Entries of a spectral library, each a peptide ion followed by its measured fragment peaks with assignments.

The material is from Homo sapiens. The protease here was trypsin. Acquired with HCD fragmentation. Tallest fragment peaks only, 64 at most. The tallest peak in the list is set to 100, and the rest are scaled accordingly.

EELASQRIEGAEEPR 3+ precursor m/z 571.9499
115.512/2
129.066/3 [internal GA]
147.478/2
157.133/5 [internal LA-28]
163.064/2
175.119/7 [y1]
185.128/5 [internal LA]
195.076/7
195.543/2
213.086/7
231.098/16 [a2]
239.263/2
241.082/27 [b2-18]
255.145/5 [y2-17]
259.092/26 [b2]
272.171/88 [y2]
273.411/3
326.171/34
354.165/100 [b3-18]
372.199/6 [internal SQR]
397.210/5
401.215/18 [y3]
425.202/27 [b4-18]
443.233/6
457.290/5
512.236/7 [b5-18]
530.259/12 [y4]
601.297/6 [y5]
614.325/11
636.323/18 [y11(2+)]
658.316/59
667.055/3
671.841/22 [y12(2+)]
728.388/4 [y13(2+)]
728.891/6 [y13(2+) 13C]
787.359/19 [y7]
796.389/13 [b7-18]
860.526/4
909.488/6 [b8-18]
942.450/4
1000.466/12
1760.119/4
Est. probability: 99%